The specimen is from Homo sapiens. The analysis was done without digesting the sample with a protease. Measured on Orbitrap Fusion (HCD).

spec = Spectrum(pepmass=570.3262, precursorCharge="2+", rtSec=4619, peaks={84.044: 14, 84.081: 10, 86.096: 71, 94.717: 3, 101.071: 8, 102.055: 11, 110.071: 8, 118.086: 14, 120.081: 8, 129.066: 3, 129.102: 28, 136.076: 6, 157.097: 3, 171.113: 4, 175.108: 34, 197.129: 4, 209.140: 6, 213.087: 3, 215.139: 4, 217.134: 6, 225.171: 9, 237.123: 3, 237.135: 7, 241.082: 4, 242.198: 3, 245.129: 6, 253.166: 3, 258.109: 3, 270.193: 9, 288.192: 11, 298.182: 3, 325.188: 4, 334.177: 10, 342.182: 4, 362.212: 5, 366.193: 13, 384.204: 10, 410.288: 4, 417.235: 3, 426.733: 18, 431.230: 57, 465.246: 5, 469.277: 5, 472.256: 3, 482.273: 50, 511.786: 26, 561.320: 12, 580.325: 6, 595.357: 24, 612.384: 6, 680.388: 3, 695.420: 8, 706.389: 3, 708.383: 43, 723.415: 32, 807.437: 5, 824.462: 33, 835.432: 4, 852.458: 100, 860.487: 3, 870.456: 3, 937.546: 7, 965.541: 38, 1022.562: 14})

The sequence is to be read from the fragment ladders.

The precursor at m/z 570.3262 with charge 2+ has a neutral mass of 1138.638 Da.

y series, C-terminal end first, starting from the mass of water plus a proton (19.018):
y1 118.086: +99.068 = V
y2 175.108: +57.022 = G
y3 288.192: +113.084 = L/I
y4 417.235: +129.043 = E
y 870.456: +453.221 = a gap of unknown composition
What remains between the final y ion and the whole peptide (MH+)? 269.19 = tentatively L/I + R, order unknown

Here is the b series, read from the N-terminus and starting from a proton (1.007):
b2 270.193: +269.186 = tentatively L/I + R, order unknown
b4 482.273: +212.080 = tentatively D + P, order unknown
b5 595.357: +113.084 = L/I
b6 723.415: +128.058 = Q
b7 852.458: +129.043 = E
b8 965.541: +113.083 = L/I
b9 1022.562: +57.021 = G
MH+ minus water minus the last b ion: 99.07 = V

What the steps support is (269.186 Da)(212.080 Da)LQELGV; they leave the rest open. Mass does not tell L from I, so L stands for either.

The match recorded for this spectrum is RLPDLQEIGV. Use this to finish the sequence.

Gap 269.186 -> RL (269.185)
Gap 212.080 -> PD (212.080)
Total: 1138.635 Da calculated, 1138.638 Da from the precursor.

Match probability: 0.99
Annotation: E-H2O immonium = 84.044 | L/I immonium = 86.096 | Q immonium = 101.071 | E immonium = 102.055 | y1 = 118.086 | y2-H2O = 157.097 | int IG = 171.113 | y2 = 175.108 | int PD = 213.087 | a2 = 242.198 | b2-NH3 = 253.166 | int QE = 258.109 | b2 = 270.193 | y3 = 288.192 | b5++ = 298.182 | b6++ = 362.212 | y4 = 417.235 | b7++ = 426.733 | b4-NH3 = 465.246 | b4 = 482.273 | b9++ = 511.786 | parent-H2O++ = 561.320 | b5 = 595.357 | a6 = 695.420 | b6-NH3 = 706.389 | b6 = 723.415 | a7 = 824.462 | b7-NH3 = 835.432 | b7 = 852.458 | y8 = 870.456 | a8 = 937.546 | b8 = 965.541 | b9 = 1022.562